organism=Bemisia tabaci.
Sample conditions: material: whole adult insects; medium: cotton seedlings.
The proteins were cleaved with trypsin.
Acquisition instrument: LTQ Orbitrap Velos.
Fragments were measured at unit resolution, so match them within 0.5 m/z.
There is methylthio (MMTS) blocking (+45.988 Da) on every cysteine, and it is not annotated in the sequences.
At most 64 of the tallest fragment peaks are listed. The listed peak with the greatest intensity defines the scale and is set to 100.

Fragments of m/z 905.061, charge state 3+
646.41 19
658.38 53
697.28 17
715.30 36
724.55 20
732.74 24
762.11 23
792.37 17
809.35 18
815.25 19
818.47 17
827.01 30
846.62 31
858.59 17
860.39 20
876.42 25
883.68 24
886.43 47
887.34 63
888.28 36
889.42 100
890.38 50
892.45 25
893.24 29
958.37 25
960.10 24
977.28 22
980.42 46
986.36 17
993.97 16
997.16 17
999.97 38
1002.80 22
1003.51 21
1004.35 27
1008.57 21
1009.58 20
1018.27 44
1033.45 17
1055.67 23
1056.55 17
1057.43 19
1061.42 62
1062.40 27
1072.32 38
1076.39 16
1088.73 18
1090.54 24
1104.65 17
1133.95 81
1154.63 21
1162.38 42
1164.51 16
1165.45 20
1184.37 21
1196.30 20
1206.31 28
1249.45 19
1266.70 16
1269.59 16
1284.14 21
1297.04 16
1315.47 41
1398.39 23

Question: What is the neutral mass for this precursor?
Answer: Neutral mass: 2712.161 Da; formula: (m/z − 1.00728) × 3.

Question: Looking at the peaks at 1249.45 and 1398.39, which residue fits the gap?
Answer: The step is 148.94; cysteine (C) with methylthio (MMTS) blocking has residue mass 149.00 and matches it.

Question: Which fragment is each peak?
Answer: y7 = 792.37 | y8 = 889.42 | y9 = 1004.35 | y10 = 1061.42 | y11 = 1162.38 | y12 = 1249.45 | y13 = 1398.39 | y18(2+) = 999.97 | b5 = 715.30 | b8 = 1072.32 | b10 = 1315.47 | b10(2+) = 658.38 | b11(2+) = 732.74 | b13(2+) = 827.01 | b17(2+) = 1018.27 | y9-18 = 986.36 | b5-18 = 697.28 | y8+i = 890.38 | y10+i = 1062.40

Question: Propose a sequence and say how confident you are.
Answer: {"ERWENPLM[+15.9949]GWCSTGDPLSNMSLK": 0.90}

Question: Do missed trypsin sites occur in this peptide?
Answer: Total missed: 1 (after R2).

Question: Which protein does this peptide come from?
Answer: NADH dehydrogenase [ubiquinone] iron-sulfur protein 4, mitochondrial (BEMITA_LOCUS2985, A0A9P0A5F4), residues 115 to 137.

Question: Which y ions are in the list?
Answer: y7, y8, y9, y10, y11, y12, y13 and y18.

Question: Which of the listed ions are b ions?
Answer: b5, b8, b10, b11, b13 and b17.